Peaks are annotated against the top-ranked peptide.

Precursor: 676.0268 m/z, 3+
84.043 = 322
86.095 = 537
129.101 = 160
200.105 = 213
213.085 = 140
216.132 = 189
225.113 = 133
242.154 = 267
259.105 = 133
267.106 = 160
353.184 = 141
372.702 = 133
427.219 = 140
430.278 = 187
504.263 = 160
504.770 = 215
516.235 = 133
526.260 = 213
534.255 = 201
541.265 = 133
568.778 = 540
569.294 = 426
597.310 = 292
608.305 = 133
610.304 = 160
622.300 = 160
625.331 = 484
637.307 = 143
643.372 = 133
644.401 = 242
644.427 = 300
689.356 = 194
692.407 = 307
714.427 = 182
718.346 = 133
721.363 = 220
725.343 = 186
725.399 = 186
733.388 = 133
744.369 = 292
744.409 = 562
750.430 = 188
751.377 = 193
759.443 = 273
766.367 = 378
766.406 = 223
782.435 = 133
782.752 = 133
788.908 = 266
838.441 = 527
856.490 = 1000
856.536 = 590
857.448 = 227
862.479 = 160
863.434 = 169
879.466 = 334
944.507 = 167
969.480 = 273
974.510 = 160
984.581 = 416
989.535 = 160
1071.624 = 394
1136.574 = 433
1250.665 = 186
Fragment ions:
L/I immonium: 86.095
b2: 213.085
y7++: 372.702
y5-H2O: 516.235
b5: 526.260
y5: 534.255
b7: 725.343
y7: 744.409
b8: 838.441
y9: 944.507
b9: 969.480
Possible identities: {"DPEALAQLMLSIPLTNDGK": "90%"}
Formula: C88H148N22O30S; Calculated monoisotopic mass: 2025.0452 Da; Matched intensity: 19%; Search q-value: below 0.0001; Source protein: DCC-interacting protein 13-beta (APPL2, Q8NEU8); Taxon: Homo sapiens; Neutral mass: 2025.059 Da

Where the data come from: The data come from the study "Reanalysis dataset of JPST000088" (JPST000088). Origin (species): Homo sapiens. Enzyme used for proteolysis: trypsin. Measured on TripleTOF 5600.